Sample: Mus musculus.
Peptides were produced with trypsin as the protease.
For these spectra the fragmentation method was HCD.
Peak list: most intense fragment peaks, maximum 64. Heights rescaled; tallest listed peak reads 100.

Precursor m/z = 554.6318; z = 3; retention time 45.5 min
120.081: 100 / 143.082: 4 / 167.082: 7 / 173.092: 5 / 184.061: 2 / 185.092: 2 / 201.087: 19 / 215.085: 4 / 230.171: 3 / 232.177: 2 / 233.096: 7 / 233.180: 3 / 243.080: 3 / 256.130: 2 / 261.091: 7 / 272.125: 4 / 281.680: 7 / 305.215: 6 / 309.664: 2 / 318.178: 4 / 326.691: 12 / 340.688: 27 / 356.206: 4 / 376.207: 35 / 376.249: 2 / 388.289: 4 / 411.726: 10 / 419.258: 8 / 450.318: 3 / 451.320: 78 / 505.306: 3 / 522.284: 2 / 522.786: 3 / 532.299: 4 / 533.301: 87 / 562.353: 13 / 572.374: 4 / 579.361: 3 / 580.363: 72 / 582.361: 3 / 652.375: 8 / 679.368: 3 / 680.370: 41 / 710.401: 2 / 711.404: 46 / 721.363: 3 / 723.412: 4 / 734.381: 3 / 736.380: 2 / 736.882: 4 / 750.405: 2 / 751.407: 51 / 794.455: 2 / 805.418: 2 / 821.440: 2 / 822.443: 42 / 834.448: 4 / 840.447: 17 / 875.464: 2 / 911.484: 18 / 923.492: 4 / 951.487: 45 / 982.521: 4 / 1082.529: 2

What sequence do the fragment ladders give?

The precursor appears at m/z 554.6318 with charge 3+; its neutral mass is 1660.874 Da.

y ions in order from the C-terminus, measured from water plus a proton (19.018):
y1 451.320: +432.302 = K(+304.21)
y2 580.363: +129.043 = E
y3 711.404: +131.041 = M
y4 840.447: +129.043 = E
y5 911.484: +71.037 = A
y6 982.521: +71.037 = A
Final y -> MH+: 679.36 = a gap, left open

b ladder as read from the N-terminus, with a proton (1.007) as the base:
b1 419.258: +418.251 = N with the terminal +304.21
b2 533.301: +114.043 = N
b3 680.370: +147.069 = F
b4 751.407: +71.037 = A
b5 822.443: +71.036 = A
b6 951.487: +129.044 = E
b7 1082.529: +131.042 = M
Going from the last b ion to the whole peptide (MH+ minus water): 561.34 = a gap that may be E + K(+304.21) (this step gives no order)

The match is (tmtpro)-NNFAAEMEK(tmtpro) (calculated mass 1660.874 Da).

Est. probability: 99%
Peak identities: 120.081 = immonium F, 143.082 = AA internal, 173.092 = AE-CO internal, 201.087 = AE internal, 233.096 = EM-CO internal, 243.080 = EM-H2O internal, 261.091 = EM internal, 272.125 = AAE internal, 281.680 = y2-H2O++, 305.215 = tag ion, 356.206 = y3++, 411.726 = y4-H2O++, 419.258 = b1, 451.320 = y1, 505.306 = a2, 533.301 = b2, 562.353 = y2-H2O, 580.363 = y2, 652.375 = a3, 680.370 = b3, 711.404 = y3, 723.412 = a4, 734.381 = b4-NH3, 751.407 = b4, 794.455 = a5, 805.418 = b5-NH3, 822.443 = b5, 840.447 = y4, 911.484 = y5, 923.492 = a6, 951.487 = b6, 982.521 = y6, 1082.529 = b7